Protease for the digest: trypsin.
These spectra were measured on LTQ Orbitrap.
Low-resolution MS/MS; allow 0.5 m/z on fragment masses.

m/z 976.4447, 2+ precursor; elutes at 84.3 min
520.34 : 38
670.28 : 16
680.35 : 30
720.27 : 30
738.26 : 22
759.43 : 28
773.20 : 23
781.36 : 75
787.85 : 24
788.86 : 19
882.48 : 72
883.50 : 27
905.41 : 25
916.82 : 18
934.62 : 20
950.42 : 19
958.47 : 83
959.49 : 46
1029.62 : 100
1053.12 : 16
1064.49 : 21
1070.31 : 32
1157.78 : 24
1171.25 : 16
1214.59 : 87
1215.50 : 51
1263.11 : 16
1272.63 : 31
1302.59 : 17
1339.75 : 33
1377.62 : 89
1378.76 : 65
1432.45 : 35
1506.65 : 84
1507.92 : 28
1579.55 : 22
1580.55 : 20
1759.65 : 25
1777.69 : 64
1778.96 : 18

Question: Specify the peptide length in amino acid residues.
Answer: Length: 17 residues.

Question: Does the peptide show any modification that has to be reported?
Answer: Yes, the peptide has carbamidomethylation on C13.

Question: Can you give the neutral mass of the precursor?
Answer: The value is 1950.875 Da, the product of (m/z − 1.00728) and 2.

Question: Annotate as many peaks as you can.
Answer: y4 (520.34), y5 +C[+57.0215] (680.35), y6 +T (781.36), y7 +T (882.48), y8 +F (1029.62), y9 +Q (1157.78), y10 +G (1214.59), y11 +Y (1377.62), y12 +E (1506.65), b7 (738.26), b10 +GQF (1070.31), b11 +T (1171.25), b12 +T (1272.63), b13 +C[+57.0215] (1432.45), b14 +F (1579.55), b16 +VV (1777.69), b7-H2O (720.27), b9-H2O (905.41), b16-H2O (1759.65), y7 iso1 (883.50), y10 iso1 (1215.50), y11 iso1 (1378.76), b14 iso1 (1580.55)

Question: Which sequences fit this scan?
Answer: {"TDASAEYGQFTTC[+57.0215]FVVR": "almost certain, 99%"}

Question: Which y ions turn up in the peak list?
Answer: y4, y5, y6, y7, y8, y9, y10, y11 and y12.